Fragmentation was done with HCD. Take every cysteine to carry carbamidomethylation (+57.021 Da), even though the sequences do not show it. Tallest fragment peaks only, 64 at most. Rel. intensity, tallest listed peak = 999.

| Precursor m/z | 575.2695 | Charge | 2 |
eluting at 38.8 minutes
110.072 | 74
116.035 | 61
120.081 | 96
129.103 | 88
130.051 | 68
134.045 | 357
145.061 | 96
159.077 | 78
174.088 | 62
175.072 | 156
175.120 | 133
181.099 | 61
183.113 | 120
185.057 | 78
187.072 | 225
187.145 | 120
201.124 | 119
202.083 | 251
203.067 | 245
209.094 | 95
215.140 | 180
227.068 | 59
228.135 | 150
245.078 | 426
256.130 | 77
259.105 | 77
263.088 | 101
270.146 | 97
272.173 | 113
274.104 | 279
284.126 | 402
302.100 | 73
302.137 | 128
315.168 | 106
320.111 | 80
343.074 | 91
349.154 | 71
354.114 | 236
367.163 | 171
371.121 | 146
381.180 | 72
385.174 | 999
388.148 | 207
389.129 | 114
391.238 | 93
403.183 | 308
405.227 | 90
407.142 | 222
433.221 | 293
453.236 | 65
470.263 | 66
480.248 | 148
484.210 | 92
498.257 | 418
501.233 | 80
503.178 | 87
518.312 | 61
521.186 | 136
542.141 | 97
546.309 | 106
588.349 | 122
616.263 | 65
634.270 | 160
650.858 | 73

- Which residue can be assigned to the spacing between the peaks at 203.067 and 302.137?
  The gap is 99.070, which matches valine (V), residue mass 99.068.

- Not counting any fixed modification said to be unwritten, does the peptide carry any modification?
  The answer is no.

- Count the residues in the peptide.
  Number of residues: 11.

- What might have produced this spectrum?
  DSVTILNSGED
Match confidence: very high, 99%

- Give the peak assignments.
  134.045 (y1), 263.088 (y2), 320.111 (y3), 407.142 (y4), 521.186 (y5), 634.270 (y6), 203.067 (b2), 302.137 (b3), 403.183 (b4), 116.035 (y1-H2O), 245.078 (y2-H2O), 302.100 (y3-H2O), 389.129 (y4-H2O), 503.178 (y5-H2O), 616.263 (y6-H2O), 185.057 (b2-H2O), 284.126 (b3-H2O), 385.174 (b4-H2O), 498.257 (b5-H2O), 175.072 (a2), 145.061 (internal-SG), 159.077 (internal-GE-CO), 174.088 (internal-NS-CO), 183.113 (internal-VT-H2O), 187.072 (internal-GE), 187.145 (internal-TI-CO), 201.124 (internal-VT), 202.083 (internal-NS), 215.140 (internal-TI), 228.135 (internal-LN), 259.105 (internal-NSG), 274.104 (internal-SGE), 315.168 (internal-LNS), 388.148 (internal-NSGE)

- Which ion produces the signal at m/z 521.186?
  Peak m/z 521.186 -> y5: the last 5 residues (NSGED), charge 1+.

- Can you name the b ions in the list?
  b2, b3 and b4.

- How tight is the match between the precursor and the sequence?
  Compared with the calculated m/z (575.2671), the error amounts to +4.1 ppm.